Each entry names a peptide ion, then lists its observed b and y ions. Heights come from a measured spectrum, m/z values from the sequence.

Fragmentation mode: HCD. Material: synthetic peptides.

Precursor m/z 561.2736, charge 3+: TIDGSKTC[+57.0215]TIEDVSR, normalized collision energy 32
175.119   4 <y1>; 215.139   18 <b2>; 262.151   5 <y2>;
330.166   2 <b3>; 361.219   13 <y3>; 476.246   11 <y4>;
490.229   1 <y8++>; 604.801   11 <y10++>; 605.289   26 <y5>;
648.317   7 <y11++>; 676.827   31 <y12++>; 718.373   9 <y6>;
734.341   100 <y13++>; 790.883   5 <y14++>; 819.421   9 <y7>;
863.393   3 <b8>; 964.440   3 <b9>; 979.451   16 <y8>;
1080.499   29 <y9>; 1206.567   1 <b11>; 1208.594   1 <y10>

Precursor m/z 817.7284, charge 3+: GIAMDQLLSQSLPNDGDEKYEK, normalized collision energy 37
147.113   22 <y1>; 171.113   88 <b2>; 242.150   83 <b3>;
276.155   9 <y2>; 284.160   4 <y4++>; 373.190   4 <b4>;
434.706   3 <y7++>; 439.219   26 <y3>; 488.217   14 <b5>;
567.314   23 <y4>; 597.767   27 <y10++>; 616.276   4 <b6>;
696.356   28 <y5>; 729.360   7 <b7>; 811.383   6 <y6>;
868.405   36 <y7>; 983.432   14 <y8>; 1097.475   11 <y9>;
1194.527   100 <y10>; 1307.611   9 <y11>; 1394.643   12 <y12>;
1609.734   12 <y14>

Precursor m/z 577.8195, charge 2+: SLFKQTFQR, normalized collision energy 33
175.119   12 <y1>; 201.123   28 <b2>; 303.178   7 <y2>;
348.192   5 <b3>; 404.227   30 <y6++>; 450.246   10 <y3>;
476.287   1 <b4>; 477.761   37 <y7++>; 534.303   7 <y8++>;
551.294   43 <y4>; 604.345   5 <b5>; 679.352   100 <y5>;
705.393   1 <b6>; 807.447   57 <y6>; 852.461   1 <b7>;
954.516   49 <y7>; 980.520   1 <b8>

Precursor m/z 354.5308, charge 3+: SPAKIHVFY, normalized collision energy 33
182.081   100 <y1>; 185.092   34 <b2>; 256.129   12 <b3>;
283.142   4 <y4++>; 317.687   22 <b6++>; 329.150   18 <y2>;
367.221   6 <b7++>; 497.308   17 <b5>; 565.277   4 <y4>;
634.367   51 <b6>; 733.436   9 <b7>; 877.493   3 <y7>

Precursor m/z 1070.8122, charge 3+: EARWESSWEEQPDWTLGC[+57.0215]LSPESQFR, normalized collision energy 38
175.119   34 <y1>; 322.187   16 <y2>; 357.188   19 <b3>;
382.190   8 <y6++>; 450.246   9 <y3>; 516.730   4 <b8++>;
537.278   50 <y4>; 543.267   8 <b4>; 581.252   2 <b9++>;
666.321   8 <y5>; 672.310   23 <b5>; 759.342   10 <b6>;
763.373   100 <y6>; 846.374   25 <b7>; 850.405   84 <y7>;
963.489   32 <y8>; 1032.453   27 <b8>; 1123.520   23 <y9>;
1161.496   33 <b9>; 1180.542   89 <y10>; 1290.539   44 <b10>;
1293.626   33 <y11>; 1394.673   24 <y12>; 1418.597   38 <b11>;
1580.753   8 <y13>; 1630.677   16 <b13>; 1695.780   2 <y14>;
1792.832   9 <y15>

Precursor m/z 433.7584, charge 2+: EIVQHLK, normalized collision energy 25
147.113   100 <y1>; 243.134   45 <b2>; 260.197   45 <y2>;
312.695   15 <y5++>; 525.314   56 <y4>; 624.383   64 <y5>

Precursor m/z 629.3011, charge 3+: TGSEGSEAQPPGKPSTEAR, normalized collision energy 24
159.076   11 <b2>; 175.119   3 <y1>; 246.108   13 <b3>;
246.156   8 <y2>; 330.669   2 <y6++>; 375.151   15 <b4>;
432.173   3 <b5>; 519.205   3 <b6>; 520.280   44 <y10++>;
584.309   6 <y11++>; 619.828   22 <y12++>; 648.247   3 <b7>;
660.331   11 <y6>; 684.349   18 <y13++>; 727.865   29 <y14++>;
756.376   100 <y15++>; 820.897   28 <y16++>; 847.343   7 <b9>;
864.413   22 <y17++>; 892.924   5 <y18++>; 942.500   3 <y9>;
1039.553   6 <y10>

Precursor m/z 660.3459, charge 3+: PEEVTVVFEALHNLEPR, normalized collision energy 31
175.119   9 <y1>; 227.103   81 <b2>; 272.172   100 <y2>;
356.145   75 <b3>; 383.204   25 <y6++>; 401.214   12 <y3>;
439.746   7 <y7++>; 455.214   37 <b4>; 475.264   11 <y8++>;
514.298   9 <y4>; 539.786   9 <y9++>; 556.261   7 <b5>;
613.320   30 <y10++>; 628.341   40 <y5>; 655.330   19 <b6>;
662.854   47 <y11++>; 712.388   29 <y12++>; 733.370   6 <b13++>;
754.398   24 <b7>; 762.912   81 <y13++>; 765.400   63 <y6>;
812.446   49 <y14++>; 854.433   5 <b15++>; 876.968   74 <y15++>;
878.484   23 <y7>; 941.489   44 <y16++>; 949.521   22 <y8>;
1078.564   21 <y9>; 1101.546   7 <b10>; 1225.632   31 <y10>;
1324.701   20 <y11>

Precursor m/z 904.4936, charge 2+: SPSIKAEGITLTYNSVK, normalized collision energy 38
147.113   46 <y1>; 185.092   82 <b2>; 246.181   11 <y2>;
272.124   100 <b3>; 333.213   14 <y3>; 385.208   16 <b4>;
447.256   17 <y4>; 584.340   20 <b6>; 610.320   15 <y5>;
711.367   41 <y6>; 925.499   33 <y8>; 1095.604   16 <y10>;
1295.684   18 <y12>

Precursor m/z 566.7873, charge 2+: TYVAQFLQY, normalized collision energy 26
182.081   100 <y1>; 265.118   14 <b2>; 310.140   12 <y2>;
364.187   11 <b3>; 563.282   5 <b5>; 710.351   23 <b6>;
823.435   7 <b7>

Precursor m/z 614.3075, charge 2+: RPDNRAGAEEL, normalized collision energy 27
254.161   25 <b2>; 369.188   89 <b3>; 384.199   8 <b7++>;
419.718   6 <b8++>; 484.239   31 <b9++>; 548.760   38 <b10++>;
639.332   7 <b5>; 859.427   100 <y8>; 974.454   34 <y9>;
1071.506   19 <y10>

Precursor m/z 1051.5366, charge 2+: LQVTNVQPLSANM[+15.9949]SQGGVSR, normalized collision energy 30
175.119   7 <y1>; 242.150   66 <b2>; 262.151   12 <y2>;
341.218   25 <b3>; 418.241   5 <y4>; 442.266   9 <b4>;
475.262   12 <y5>; 556.309   17 <b5>; 603.321   5 <y6>;
655.377   31 <b6>; 660.322   9 <y13++>; 690.353   9 <y7>;
783.436   10 <b7>; 837.388   4 <y8>; 951.431   13 <y9>;
1022.468   13 <y10>; 1109.500   18 <y11>; 1222.584   5 <y12>;
1319.637   100 <y13>; 1447.696   30 <y14>; 1546.764   7 <y15>;
1660.807   5 <y16>; 1761.855   3 <y17>

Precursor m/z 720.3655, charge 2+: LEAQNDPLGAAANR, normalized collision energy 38
175.119   15 <y1>; 243.134   25 <b2>; 289.162   5 <y2>;
314.171   5 <b3>; 360.199   6 <y3>; 385.219   3 <y8++>;
431.236   8 <y4>; 502.273   8 <y5>; 559.295   25 <y6>;
672.379   10 <y7>; 769.432   100 <y8>; 884.458   7 <y9>;
998.501   13 <y10>; 1197.597   7 <y12>

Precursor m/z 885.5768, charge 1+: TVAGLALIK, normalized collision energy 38
147.113   84 <y1>; 201.123   100 <b2>; 260.197   94 <y2>;
272.160   46 <b3>; 329.182   100 <b4>; 373.281   50 <y3>;
442.266   43 <b5>; 444.318   59 <y4>; 513.303   52 <b6>;
614.424   17 <y6>; 626.387   11 <b7>; 685.461   15 <y7>